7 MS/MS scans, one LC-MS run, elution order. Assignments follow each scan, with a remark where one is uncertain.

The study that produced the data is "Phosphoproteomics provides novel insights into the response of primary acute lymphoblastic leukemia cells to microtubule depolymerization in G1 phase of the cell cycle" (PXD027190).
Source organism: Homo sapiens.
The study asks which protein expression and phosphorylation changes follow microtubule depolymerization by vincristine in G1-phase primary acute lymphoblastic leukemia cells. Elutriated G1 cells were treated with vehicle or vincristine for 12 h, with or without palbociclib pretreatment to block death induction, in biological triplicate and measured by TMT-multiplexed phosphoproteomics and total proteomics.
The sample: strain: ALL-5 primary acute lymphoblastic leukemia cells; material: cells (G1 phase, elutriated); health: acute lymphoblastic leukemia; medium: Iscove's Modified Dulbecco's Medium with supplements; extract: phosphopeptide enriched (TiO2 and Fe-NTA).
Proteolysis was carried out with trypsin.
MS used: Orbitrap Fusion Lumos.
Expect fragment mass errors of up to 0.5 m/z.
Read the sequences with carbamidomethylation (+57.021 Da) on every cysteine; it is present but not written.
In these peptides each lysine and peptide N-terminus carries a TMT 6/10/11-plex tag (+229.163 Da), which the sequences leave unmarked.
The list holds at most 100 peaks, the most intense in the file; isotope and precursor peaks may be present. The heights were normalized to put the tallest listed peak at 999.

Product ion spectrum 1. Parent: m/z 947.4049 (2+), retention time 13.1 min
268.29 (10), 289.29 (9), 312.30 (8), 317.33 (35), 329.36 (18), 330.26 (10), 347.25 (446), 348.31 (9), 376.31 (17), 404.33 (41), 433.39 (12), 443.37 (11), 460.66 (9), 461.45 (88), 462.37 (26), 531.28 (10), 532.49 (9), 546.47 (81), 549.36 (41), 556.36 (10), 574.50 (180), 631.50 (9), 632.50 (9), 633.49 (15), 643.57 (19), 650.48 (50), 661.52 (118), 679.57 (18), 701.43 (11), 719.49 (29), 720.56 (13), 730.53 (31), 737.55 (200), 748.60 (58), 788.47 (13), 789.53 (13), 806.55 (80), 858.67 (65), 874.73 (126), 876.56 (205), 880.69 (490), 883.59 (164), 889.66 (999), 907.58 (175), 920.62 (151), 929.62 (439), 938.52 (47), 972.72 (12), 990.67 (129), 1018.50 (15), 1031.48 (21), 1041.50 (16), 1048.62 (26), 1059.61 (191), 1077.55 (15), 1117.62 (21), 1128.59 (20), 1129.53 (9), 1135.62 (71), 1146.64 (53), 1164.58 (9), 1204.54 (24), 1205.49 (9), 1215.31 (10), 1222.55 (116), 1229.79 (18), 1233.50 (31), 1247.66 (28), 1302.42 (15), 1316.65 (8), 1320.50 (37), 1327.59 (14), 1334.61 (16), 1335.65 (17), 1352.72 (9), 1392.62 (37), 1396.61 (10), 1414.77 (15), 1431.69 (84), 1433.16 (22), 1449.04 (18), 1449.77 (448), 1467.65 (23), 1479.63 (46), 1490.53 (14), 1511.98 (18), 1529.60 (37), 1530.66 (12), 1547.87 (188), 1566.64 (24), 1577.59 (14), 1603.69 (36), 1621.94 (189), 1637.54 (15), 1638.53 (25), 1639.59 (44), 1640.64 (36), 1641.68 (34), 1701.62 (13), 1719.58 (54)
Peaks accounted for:
347.25  y3 +GDR
549.36  y5 +SD
650.48  y6 +T
737.55  y7 +S
1233.50  y11
1320.50  y12 +S
317.33  b1 +S
404.33  b2 +S
461.45  b3 +G
574.50  b4 +I
661.52  b5 +S
748.60  b6 +S
876.56  b7 +Q
990.67  b8 +N
1547.87  b13
719.49  y7-H2O
806.55  y8-H3PO4
920.62  y9-H3PO4
1048.62  y10-H3PO4
1128.59  y10-H2O
1135.62  y11-H3PO4
1222.55  y12-H3PO4
1335.65  y13-H3PO4
1392.62  y14-H3PO4
1479.63  y15-H3PO4
730.53  b6-H2O
858.67  b7-H2O
1059.61  b9-H3PO4
1247.66  b11-H3PO4
1449.77  b13-H3PO4
1529.60  b13-H2O
1621.94  b15-H3PO4
546.47  a4
938.52  prec-H2O++
1530.66  b13-H2O isotope
Assignment: SSGISSQNS(+79.97)STSDGDR, probability 0.55 / SSGISSQNSS(+79.97)TSDGDR, probability 0.40

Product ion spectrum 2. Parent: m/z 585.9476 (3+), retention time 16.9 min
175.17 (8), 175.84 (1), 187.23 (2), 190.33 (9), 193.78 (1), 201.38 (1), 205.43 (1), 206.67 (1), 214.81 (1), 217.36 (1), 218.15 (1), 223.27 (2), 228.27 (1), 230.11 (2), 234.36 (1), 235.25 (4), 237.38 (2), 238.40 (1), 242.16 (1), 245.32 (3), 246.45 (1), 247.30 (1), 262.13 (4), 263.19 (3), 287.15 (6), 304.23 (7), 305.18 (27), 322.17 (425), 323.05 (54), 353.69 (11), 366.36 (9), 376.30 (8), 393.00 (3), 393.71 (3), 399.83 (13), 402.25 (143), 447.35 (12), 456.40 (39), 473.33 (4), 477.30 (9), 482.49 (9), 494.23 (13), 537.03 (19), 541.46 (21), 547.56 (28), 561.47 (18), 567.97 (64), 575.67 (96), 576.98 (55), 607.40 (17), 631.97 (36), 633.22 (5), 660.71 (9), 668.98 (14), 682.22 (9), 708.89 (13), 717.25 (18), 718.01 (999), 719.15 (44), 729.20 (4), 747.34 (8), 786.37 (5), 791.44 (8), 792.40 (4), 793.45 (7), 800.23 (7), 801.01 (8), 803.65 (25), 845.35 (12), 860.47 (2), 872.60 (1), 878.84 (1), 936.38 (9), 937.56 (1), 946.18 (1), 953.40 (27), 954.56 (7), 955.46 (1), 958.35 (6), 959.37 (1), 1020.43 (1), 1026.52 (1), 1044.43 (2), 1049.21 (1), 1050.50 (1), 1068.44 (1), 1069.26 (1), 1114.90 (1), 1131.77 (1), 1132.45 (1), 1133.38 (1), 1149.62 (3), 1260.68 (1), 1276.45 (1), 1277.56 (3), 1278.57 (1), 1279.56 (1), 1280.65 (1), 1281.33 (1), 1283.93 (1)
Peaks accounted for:
322.17  y2 +FR
953.40  y8
402.25  b5++
575.67  b8++ +CGE
631.97  b9++ +L
718.01  b11++ +GD
305.18  y2-NH3
456.40  b2-NH3
954.56  y8 isotope
Assignment: RSQSDCGELGDFR, probability 0.90
Cleavages seen: 4 of 12; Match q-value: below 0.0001

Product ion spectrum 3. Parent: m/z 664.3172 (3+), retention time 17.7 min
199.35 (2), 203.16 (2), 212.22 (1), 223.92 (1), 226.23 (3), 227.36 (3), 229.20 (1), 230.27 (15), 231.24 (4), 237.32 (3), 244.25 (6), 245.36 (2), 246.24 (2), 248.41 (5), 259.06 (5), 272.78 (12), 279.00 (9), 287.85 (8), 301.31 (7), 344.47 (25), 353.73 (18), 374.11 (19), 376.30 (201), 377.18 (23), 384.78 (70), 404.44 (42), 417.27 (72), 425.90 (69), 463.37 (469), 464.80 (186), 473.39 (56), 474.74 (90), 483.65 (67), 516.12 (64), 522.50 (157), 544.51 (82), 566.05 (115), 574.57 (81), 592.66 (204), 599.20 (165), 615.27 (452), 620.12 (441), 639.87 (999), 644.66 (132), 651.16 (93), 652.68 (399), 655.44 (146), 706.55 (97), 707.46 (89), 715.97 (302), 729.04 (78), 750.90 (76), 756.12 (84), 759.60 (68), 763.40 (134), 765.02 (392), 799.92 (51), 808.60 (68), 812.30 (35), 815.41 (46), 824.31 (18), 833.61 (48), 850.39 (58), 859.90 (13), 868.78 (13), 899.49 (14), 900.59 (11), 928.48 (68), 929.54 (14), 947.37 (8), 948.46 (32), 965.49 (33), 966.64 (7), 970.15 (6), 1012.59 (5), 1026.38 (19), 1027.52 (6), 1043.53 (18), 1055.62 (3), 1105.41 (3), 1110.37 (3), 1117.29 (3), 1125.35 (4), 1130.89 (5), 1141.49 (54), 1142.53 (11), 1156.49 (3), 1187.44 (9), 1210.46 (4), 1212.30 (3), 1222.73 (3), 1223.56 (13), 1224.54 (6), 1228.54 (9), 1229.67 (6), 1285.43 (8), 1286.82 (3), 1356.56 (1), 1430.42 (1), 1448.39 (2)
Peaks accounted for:
376.30  y1 +K
463.37  y2 +S
592.66  y3 +E
706.55  y4 +N
763.40  y5 +G
850.39  y6 +S
425.90  y6++
965.49  y7 +D
483.65  y7++
1141.49  b9
615.27  b10++ +S
765.02  b13++ +GNE
833.61  y6-NH3
948.46  y7-NH3
815.41  b7-H3PO4
928.48  b8-H3PO4
464.80  b8-H3PO4++
522.50  b9-H3PO4++
566.05  b10-H3PO4++
715.97  b13-H3PO4++
756.12  b13-H2O++
759.60  b14-H3PO4++
574.57  y9-H2O++ or y3-H2O
651.16  b12-H3PO4++ or b4-NH3
377.18  y1 isotope
929.54  b8-H3PO4 isotope
966.64  y7 isotope
1142.53  b9 isotope
Assignment: SS(+79.97)PSTGSLDSGNESK, probability 0.35 / SSPS(+79.97)TGSLDSGNESK, probability 0.35 / SSPST(+79.97)GSLDSGNESK, probability 0.10 / S(+79.97)SPSTGSLDSGNESK, probability 0.10

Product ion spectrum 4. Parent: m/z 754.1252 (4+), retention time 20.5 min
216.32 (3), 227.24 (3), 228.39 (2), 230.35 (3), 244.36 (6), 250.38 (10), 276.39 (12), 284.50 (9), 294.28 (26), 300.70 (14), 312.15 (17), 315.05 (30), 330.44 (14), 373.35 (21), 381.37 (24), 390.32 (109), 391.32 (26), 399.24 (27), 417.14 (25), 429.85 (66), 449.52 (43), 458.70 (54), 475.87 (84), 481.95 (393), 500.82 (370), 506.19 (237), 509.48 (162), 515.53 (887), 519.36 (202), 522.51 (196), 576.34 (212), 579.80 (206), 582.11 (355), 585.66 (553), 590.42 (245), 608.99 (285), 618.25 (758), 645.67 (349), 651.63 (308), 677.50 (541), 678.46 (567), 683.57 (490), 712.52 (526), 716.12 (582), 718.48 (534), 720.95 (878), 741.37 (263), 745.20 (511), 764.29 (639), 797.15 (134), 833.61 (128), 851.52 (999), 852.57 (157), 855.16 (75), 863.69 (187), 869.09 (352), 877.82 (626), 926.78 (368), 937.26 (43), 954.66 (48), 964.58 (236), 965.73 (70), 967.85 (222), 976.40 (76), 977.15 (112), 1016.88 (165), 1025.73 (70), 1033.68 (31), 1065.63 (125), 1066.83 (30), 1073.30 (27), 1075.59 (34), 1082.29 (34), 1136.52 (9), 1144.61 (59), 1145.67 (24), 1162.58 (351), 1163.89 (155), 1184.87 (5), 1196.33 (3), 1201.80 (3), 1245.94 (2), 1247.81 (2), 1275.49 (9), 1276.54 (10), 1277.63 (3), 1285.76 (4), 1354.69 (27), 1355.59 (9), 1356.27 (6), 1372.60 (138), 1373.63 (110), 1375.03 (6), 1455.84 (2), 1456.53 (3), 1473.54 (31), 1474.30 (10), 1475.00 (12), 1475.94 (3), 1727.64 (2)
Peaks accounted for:
390.32  y3 +NTR
519.36  y4 +E
590.42  y5 +A
677.50  y6 +S
764.29  y7 +S
851.52  y8 +S
964.58  y9 +I
1065.63  y10 +T
1162.58  y11 +P
582.11  y11++
1372.60  y13 +PL
315.05  b3++ +LRE
522.51  b7++
926.78  b14++
618.25  b14+++
1082.29  b17++ +PTI
373.35  y3-NH3
937.26  y18-H3PO4++
515.53  b12-H3PO4+++
877.82  b14-H3PO4++
585.66  b14-H3PO4+++
1016.88  b16-H2O++
651.63  b16-H3PO4+++
1073.30  b17-H2O++
1163.89  b20-H3PO4++
718.48  b18-H3PO4+++ or b10-H2O++
391.32  y3 isotope
852.57  y8 isotope
965.73  y9 isotope
1373.63  y13 isotope
Assignment: LREQGTES(+79.97)RSSTPLPTISSSAENTR, probability 0.30 / LREQGTESRSST(+79.97)PLPTISSSAENTR, probability 0.25 / LREQGTESRS(+79.97)STPLPTISSSAENTR, probability 0.25 / LREQGTESRSS(+79.97)TPLPTISSSAENTR, probability 0.15

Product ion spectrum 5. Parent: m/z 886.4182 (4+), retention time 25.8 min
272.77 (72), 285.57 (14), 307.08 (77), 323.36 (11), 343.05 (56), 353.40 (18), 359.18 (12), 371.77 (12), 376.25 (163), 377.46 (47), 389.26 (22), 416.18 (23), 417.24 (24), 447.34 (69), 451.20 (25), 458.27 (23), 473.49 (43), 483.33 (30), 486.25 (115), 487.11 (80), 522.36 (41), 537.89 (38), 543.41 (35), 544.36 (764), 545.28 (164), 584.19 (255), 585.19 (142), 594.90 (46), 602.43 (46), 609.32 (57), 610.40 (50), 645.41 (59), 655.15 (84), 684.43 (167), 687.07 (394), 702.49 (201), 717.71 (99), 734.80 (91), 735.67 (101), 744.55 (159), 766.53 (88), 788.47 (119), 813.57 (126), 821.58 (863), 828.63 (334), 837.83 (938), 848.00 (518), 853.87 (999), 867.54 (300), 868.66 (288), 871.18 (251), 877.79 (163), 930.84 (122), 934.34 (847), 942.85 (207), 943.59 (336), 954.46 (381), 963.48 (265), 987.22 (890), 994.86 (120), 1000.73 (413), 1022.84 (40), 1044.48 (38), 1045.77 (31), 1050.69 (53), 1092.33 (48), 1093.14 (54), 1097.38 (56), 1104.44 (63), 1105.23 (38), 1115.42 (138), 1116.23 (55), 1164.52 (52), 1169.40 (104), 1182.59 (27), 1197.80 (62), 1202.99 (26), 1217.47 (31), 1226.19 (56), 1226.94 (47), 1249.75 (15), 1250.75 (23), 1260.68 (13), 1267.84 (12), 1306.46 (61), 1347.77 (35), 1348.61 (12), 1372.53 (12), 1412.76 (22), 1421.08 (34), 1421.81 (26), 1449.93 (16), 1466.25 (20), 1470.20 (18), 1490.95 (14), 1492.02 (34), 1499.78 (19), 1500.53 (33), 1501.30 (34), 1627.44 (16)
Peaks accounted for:
376.25  y1 +K
447.34  y2 +A
544.36  y3 +P
272.77  y3++
645.41  y4 +T
702.49  y5 +G
687.07  b10++
735.67  b11++ +P
871.18  b14++ +EAA
1104.44  b19++
1169.40  b20++ +E
1197.80  b21++ +G
1226.19  b22++ +G
1421.08  b25++ +CTE
684.43  y5-H2O
813.57  y6-H2O
942.85  b16++ or b17-H3PO4++
545.28  y3 isotope
Assignment: SS(+79.97)FNVSDVARPEAAGSPPEEGGCTEGTPAK, probability 0.35 / SSFNVS(+79.97)DVARPEAAGSPPEEGGCTEGTPAK, probability 0.30 / S(+79.97)SFNVSDVARPEAAGSPPEEGGCTEGTPAK, probability 0.20 / SSFNVSDVARPEAAGS(+79.97)PPEEGGCTEGTPAK, probability 0.10

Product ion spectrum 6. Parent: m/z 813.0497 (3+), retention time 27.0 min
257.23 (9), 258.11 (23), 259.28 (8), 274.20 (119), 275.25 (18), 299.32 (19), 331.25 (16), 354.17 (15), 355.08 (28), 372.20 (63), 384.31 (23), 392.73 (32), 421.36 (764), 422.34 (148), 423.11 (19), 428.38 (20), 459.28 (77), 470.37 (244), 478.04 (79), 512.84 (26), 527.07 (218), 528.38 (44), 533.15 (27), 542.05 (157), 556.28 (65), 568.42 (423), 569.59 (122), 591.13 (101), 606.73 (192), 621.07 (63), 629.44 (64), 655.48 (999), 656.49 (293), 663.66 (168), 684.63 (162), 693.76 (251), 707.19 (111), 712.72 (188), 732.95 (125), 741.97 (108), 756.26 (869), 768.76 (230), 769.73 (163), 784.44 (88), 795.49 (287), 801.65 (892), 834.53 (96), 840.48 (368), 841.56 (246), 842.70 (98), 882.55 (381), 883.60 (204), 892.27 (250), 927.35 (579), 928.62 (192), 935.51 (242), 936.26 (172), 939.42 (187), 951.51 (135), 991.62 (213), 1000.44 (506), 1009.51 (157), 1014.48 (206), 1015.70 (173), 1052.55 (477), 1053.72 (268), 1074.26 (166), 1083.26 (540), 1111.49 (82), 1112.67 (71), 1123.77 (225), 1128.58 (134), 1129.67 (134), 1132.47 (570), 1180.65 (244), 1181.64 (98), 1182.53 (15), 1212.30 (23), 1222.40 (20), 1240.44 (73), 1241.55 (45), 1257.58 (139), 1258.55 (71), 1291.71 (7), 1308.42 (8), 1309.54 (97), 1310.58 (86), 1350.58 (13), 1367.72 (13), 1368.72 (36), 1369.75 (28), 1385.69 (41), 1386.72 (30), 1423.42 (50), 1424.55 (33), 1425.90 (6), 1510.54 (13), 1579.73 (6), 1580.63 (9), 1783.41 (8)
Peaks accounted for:
274.20  y2 +VR
421.36  y3 +F
568.42  y4 +F
655.48  y5 +S
840.48  y7 +GQ
927.35  y8 +S
1014.48  y9 +S
1128.58  y10 +N
1257.58  y11 +E
629.44  y11++
1385.69  y12 +Q
693.76  y12++
459.28  b2 +TQ
882.55  b5 +S(+79.97)QQ
939.42  b6 +G
470.37  b6++
1052.55  b7 +L
527.07  b7++
1180.65  b8 +Q
1309.54  b9 +E
712.72  b10++ +N
756.26  b11++ +S
892.27  b14++ +SGQ
935.51  b15++ +S
1132.47  b18++ +FFV
1368.72  y12-NH3
684.63  y12-H2O++
528.38  b3-H3PO4
784.44  b5-H3PO4
478.04  b7-H3PO4++
542.05  b8-H3PO4++
606.73  b9-H3PO4++
663.66  b10-H3PO4++
707.19  b11-H3PO4++
422.34  y3 isotope
569.59  y4 isotope
883.60  b5 isotope
1053.72  b7 isotope
1181.64  b8 isotope
1258.55  y11 isotope
1310.58  b9 isotope
1369.75  y12-NH3 isotope
1386.72  y12 isotope
Assignment: TQS(+79.97)QQGLQENSSGQSFFVR, probability 0.98
Cleavages seen: 14 of 18; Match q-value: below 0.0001

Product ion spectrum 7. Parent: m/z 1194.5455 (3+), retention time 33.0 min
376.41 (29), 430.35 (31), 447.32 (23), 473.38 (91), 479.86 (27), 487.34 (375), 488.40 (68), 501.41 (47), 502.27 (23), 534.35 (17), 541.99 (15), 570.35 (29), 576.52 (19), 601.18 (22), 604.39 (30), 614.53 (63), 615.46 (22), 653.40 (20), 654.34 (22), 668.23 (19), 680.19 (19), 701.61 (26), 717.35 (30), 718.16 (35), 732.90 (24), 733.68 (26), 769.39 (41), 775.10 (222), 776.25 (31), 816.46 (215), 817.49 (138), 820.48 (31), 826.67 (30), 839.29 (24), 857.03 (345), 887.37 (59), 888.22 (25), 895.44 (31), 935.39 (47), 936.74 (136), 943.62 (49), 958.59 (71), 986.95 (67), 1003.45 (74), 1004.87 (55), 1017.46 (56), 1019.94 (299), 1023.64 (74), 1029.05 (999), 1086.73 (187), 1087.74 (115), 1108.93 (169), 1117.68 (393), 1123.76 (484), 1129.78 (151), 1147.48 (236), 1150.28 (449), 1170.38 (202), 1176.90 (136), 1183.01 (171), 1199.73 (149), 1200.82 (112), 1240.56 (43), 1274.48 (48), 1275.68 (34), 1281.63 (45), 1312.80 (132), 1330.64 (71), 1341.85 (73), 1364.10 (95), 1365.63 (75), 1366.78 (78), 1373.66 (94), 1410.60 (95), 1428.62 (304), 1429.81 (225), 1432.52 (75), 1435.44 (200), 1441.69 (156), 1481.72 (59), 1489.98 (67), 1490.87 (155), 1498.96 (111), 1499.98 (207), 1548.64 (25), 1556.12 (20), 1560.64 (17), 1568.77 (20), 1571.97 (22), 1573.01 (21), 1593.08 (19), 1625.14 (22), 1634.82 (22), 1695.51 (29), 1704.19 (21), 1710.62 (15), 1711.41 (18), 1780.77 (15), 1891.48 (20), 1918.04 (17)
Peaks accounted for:
487.34  y5
769.39  y7 +TT(+79.97)
1003.45  y9 +FS
1274.48  y12 +GTL
1428.62  y14 +PG
1017.46  y18++
1312.80  y23++
430.35  b2 +TV
501.41  b3 +A
614.53  b4 +I
701.61  b5 +S
816.46  b6 +D
958.59  b8 +AA
1086.73  b9 +Q
1199.73  b10 +L
775.10  b13++ +PHD
936.74  b15++ +YC
986.95  b16++ +T
1364.10  b23++
570.35  y6-H3PO4
1330.64  y14-H3PO4
1410.60  y14-H2O
473.38  a3
1183.01  b20++ or y21-H2O++
488.40  y5 isotope
615.46  b4 isotope
817.49  b6 isotope
1087.74  b9 isotope
1200.82  b10 isotope
1429.81  y14 isotope
Assignment: TVAISDAAQLPHDYCTT(+79.97)PGGTLFSTT(+79.97)PGGTR, probability 0.80 / TVAISDAAQLPHDYCTT(+79.97)PGGTLFS(+79.97)TTPGGTR, probability 0.05